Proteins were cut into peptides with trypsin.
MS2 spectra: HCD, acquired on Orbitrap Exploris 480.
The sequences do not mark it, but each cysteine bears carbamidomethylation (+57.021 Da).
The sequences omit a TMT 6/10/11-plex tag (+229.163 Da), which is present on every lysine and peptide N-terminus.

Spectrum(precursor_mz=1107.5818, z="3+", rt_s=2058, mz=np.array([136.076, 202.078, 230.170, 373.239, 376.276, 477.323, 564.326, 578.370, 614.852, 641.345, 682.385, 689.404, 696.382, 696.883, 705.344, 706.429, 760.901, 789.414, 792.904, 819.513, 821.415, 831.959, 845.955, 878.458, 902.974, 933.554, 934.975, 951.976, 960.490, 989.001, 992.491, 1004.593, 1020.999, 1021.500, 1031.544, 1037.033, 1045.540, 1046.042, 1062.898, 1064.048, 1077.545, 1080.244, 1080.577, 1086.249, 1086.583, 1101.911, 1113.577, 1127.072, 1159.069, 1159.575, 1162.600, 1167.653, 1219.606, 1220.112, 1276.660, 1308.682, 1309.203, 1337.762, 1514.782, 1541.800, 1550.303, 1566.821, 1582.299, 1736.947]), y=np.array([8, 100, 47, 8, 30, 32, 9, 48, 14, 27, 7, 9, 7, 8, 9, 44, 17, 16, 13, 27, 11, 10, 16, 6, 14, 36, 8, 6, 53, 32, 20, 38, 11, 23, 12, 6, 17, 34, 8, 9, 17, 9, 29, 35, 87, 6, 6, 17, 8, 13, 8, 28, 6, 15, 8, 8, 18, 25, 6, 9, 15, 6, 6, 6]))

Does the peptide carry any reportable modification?
Reportable modification: yes; oxidation on M1.

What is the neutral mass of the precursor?
3319.724 Da, from (m/z − 1.00728) × 3.

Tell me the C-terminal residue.
Residue: lysine (K).

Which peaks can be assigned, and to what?
immonium Y (136.076), tag ion (230.170), y1 (376.276), y2 (477.323), y3 (578.370), b4-CH4SO (641.345), y4-NH3 (689.404), b4 (705.344), y4 (706.429), b9 2+ (792.904), y5 (819.513), b10 2+ (821.415), y6 (933.554), b12 2+ (934.975), b13 2+ (992.491), y7 (1004.593), b14 2+ (1020.999), b14 2+ isotope (1021.500), b15 2+ (1077.545), parent-CH4SO 3+ (1086.249), parent-CH4SO 3+ isotope (1086.583), parent-NH3 3+ (1101.911), b16 2+ (1159.069), b16 2+ isotope (1159.575), y8 (1167.653), y10 (1337.762), y12 (1566.821), y14 (1736.947)

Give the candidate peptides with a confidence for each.
M(ox)NVDKETYEGLNDGLYANLQTTK - 0.99

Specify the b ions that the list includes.
b4, b9, b10, b12, b13, b14, b15 and b16.

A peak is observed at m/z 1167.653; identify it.
m/z 1167.653: y8, the last 8 residues (YANLQTTK), charge 1+.